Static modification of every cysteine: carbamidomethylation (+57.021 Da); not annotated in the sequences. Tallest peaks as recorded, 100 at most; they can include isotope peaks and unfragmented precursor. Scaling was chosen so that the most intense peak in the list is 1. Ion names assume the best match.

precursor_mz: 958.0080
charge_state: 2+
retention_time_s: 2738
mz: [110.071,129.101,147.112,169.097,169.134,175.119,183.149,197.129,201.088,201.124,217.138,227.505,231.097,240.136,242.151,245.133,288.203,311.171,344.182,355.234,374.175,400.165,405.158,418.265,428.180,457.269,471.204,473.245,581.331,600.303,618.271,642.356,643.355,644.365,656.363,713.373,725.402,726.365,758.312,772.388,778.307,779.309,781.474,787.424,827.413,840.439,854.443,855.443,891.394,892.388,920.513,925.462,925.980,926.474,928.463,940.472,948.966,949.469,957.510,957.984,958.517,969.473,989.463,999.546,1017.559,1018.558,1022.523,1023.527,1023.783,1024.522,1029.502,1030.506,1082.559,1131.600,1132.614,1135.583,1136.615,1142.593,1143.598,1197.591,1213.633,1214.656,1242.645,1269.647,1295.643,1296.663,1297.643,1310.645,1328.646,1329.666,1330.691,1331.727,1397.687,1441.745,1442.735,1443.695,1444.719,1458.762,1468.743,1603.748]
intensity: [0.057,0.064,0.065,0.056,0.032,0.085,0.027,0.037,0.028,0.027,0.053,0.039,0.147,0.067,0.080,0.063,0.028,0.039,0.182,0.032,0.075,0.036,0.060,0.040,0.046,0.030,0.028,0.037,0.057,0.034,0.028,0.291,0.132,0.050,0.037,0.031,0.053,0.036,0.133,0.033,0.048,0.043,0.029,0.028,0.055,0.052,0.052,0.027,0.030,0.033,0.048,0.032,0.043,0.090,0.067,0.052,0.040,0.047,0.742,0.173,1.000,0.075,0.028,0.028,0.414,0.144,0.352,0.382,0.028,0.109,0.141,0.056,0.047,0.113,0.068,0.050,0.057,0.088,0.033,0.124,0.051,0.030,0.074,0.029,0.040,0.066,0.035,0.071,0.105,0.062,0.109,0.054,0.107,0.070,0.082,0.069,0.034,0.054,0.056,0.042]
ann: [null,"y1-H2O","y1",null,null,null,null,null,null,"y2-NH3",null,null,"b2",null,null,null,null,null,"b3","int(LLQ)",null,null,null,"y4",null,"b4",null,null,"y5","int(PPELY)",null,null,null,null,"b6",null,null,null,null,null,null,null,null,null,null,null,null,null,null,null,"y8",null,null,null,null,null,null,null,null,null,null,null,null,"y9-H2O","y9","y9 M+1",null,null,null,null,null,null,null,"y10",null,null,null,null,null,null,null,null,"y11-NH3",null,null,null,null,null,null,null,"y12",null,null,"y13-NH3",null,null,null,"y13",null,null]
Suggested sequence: TELLQAQNPPELYLSAK - confident, 99%
Modifications: none
Molecular formula: C86H139N21O28
Calculated mass: 1914.0098 Da
Share of listed intensity explained: 20%
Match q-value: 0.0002
Protein match: BAG family molecular chaperone regulator 5 (BAG5, Q2TA08)
Residues: 291-307
Species: Bos taurus
Order not shown by the fragments: T1-E2, P10-L12, L14-A16

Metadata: Organism: Bos taurus. Sample details: strain: Holstein; material: rumen epithelium. Protease: trypsin. Data were collected with HCD fragmentation on Q Exactive HF.